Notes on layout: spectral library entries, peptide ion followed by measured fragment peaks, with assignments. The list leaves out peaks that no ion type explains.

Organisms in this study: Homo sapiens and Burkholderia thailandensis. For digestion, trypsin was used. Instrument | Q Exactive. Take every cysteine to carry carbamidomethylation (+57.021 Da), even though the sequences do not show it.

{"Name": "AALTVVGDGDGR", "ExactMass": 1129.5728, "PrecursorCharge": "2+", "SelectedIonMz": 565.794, "ms2": [[115.0870,899,"a2"],[143.0820,1656,"b2"],[158.0920,331,"y1-NH3"],[171.1490,355,"int. VV-CO"],[173.1290,1395,"int. TV-CO"],[175.1190,836,"y1"],[187.1440,499,"int. LT-CO"],[197.1290,1164,"int. LT-H2O"],[199.1440,215,"int. VV"],[201.1240,920,"int. TV"],[215.1140,246,"y2-NH3"],[215.1390,1085,"int. LT"],[232.1410,4390,"y2"],[256.1650,1520,"b3"],[268.1660,771,"int. ALT-H2O"],[286.1760,298,"int. ALT"],[300.1920,224,"int. TVV"],[339.2030,3442,"b4-H2O"],[357.2130,1473,"b4"],[404.1890,3079,"y4"],[428.2880,497,"a5"],[438.2710,2159,"b5-H2O"],[456.2820,803,"b5"],[485.7560,392,"y10-H2O^2+"],[519.2170,1000,"y5"],[537.3380,316,"b6-H2O"],[556.7880,239,"precursor-H2O^2+"],[559.2110,277,"y6-NH3"],[576.2370,6870,"y6"],[675.3060,10000,"y7"],[774.3740,4175,"y8"],[875.4240,3997,"y9"],[988.5150,476,"y10"]]}
ID confidence: almost certain